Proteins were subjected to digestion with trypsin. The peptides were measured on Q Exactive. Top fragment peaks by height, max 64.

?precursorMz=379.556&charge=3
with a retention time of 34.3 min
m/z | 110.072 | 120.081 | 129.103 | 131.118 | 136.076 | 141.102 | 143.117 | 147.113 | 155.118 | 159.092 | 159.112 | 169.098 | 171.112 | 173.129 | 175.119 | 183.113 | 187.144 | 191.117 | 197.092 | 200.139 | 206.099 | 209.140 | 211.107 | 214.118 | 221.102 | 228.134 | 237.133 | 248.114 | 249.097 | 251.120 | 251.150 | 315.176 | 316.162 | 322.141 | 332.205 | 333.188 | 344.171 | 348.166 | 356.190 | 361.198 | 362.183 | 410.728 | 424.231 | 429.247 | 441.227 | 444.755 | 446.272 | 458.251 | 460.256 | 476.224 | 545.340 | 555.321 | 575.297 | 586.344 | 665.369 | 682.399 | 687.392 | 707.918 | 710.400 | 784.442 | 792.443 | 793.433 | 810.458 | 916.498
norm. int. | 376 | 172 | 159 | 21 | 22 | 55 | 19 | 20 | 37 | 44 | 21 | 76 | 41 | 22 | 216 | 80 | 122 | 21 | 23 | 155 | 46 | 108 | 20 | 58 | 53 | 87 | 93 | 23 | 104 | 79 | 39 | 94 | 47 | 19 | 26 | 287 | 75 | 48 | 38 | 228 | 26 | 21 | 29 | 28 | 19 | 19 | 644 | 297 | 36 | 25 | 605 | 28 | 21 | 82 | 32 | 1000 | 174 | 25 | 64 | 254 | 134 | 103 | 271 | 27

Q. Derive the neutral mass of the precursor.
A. 1135.646 Da, which is the difference m/z − 1.00728 multiplied by 3.

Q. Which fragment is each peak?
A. y1 at 175.119, y3 at 333.188, y4 at 446.272, y5 at 545.340, y6 at 682.399, y7 at 810.458, b2 at 214.118, y3-H2O at 315.176, y3-NH3 at 316.162, y4-NH3 at 429.247, y6-NH3 at 665.369, y7-H2O at 792.443, y7-NH3 at 793.433, b2-NH3 at 197.092, b5-NH3 at 575.297, internal LG-CO at 143.117, internal LG at 171.112, internal NL-CO at 200.139, internal HV-CO at 209.140, internal NL at 228.134, internal HV at 237.133, internal NLQ at 356.190, imm(H) at 110.072

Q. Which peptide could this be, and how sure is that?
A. VNLQHVLGTR
Probability correct: 99%